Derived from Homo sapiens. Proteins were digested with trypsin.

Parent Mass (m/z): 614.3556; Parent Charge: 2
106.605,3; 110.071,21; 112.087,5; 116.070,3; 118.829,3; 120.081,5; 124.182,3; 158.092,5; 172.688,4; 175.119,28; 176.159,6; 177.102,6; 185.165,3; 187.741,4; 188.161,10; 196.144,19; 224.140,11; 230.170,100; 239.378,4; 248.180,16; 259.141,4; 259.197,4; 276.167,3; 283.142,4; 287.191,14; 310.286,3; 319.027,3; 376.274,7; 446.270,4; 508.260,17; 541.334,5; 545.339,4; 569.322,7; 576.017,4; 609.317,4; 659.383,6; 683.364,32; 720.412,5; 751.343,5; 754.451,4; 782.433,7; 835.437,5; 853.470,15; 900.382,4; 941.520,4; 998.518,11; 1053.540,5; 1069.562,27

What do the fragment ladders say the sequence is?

Precursor m/z = 614.3556, charge = 2+, neutral mass = 1226.697 Da.

y series read C-terminus first; origin at water plus a proton (19.018):
y1 175.119: +156.101 = R
y2 276.167: +101.048 = T
y4 446.270: +170.103 = a gap that could be A + V, or G + L/I
y5 545.339: +99.069 = V
y6 659.383: +114.044 = N
y? 941.520: +282.137 = residues left unassigned
Spacing between the final y ion and MH+: 286.18 = G with the terminal +229.16

b ions: N-terminus first, starting mass one proton (1.007):
b1 287.191: +286.184 = G with the terminal +229.16
b? 569.322: +282.131 = residues left unassigned
b? 683.364: +114.042 = N
b? 782.433: +99.069 = V
b? 853.470: +71.037 = A
From: last b ion; to: whole peptide (MH+ - H2O); difference: 356.22 = residues left unassigned

Given the precursor mass, the b ion at 853.470 and the y ion at 276.167 break bonds that are 99.07 apart: V

Reading, N- to C-terminus: [TMT6plex]-G{282.131}NVAVTR (unresolved stretches are given as masses).

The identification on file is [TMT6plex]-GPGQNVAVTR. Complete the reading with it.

282.131: PGQ, 282.133 by calculation
Calculated mass 1226.693 Da; observed 1226.697 Da.

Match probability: 99%
Assigned peaks: 230.170 whole tag; 683.364 b5; 175.119 y1; 853.470 b7; 287.191 b1; 569.322 b4; 782.433 b6; 659.383 y6; 112.087 immonium R-NH3; 158.092 y1-NH3; 941.520 y9; 259.197 a1; 259.141 y2-NH3; 545.339 y5; 446.270 y4; 276.167 y2